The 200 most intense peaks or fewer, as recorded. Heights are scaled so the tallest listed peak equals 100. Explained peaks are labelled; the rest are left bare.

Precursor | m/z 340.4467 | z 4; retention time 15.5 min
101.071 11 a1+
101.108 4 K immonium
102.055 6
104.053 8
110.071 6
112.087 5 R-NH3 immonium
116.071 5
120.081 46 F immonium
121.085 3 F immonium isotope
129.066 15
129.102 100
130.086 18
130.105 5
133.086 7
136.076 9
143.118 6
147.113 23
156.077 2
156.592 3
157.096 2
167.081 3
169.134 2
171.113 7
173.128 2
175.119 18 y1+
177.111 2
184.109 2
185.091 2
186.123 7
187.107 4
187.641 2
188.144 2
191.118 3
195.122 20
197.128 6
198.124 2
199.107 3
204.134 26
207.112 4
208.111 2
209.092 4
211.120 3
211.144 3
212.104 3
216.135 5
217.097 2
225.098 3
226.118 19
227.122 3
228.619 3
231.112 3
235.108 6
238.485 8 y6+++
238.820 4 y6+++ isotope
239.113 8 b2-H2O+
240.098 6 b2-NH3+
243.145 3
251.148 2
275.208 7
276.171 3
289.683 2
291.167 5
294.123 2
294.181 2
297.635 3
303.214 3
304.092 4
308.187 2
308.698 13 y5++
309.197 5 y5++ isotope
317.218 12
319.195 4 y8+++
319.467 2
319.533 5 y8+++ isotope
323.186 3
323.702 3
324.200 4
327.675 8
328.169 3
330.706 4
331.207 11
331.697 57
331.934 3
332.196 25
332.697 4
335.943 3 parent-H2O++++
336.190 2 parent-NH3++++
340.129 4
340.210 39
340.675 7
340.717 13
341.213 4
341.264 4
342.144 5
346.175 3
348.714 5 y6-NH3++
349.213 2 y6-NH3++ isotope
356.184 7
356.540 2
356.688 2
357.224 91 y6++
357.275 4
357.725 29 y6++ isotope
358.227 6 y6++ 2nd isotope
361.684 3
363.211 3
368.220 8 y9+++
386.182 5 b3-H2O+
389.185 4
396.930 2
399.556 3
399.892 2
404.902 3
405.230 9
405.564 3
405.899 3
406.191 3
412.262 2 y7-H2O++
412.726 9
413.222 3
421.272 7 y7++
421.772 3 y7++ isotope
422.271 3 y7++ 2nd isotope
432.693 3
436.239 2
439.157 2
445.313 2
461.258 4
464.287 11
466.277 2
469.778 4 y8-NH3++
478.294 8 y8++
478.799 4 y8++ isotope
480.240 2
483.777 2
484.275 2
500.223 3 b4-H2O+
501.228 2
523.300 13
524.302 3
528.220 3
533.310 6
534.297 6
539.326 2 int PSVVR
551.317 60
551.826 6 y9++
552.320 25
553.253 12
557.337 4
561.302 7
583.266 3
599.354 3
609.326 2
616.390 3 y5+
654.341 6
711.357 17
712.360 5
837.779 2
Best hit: QQFNKPSVVRR
Probability: 0.99
Molecular formula: C59H99N21O16
Theoretical neutral mass: 1357.7579 Da
Precursor error: -0.1 ppm
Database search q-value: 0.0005
Neutral mass: 1357.758 Da

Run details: The biological material was derived from Maribacter sp. MAR_2009_72. Sample conditions: strain: MAR_2009_72 (DSM 29384); material: cells; medium: HaHa_100V with 0.3 g/L casamino acids; treatment: galactose; dose: 2 g/L; time: harvest at OD600 0.25. Digested with trypsin. Acquisition: HCD on Q Exactive HF.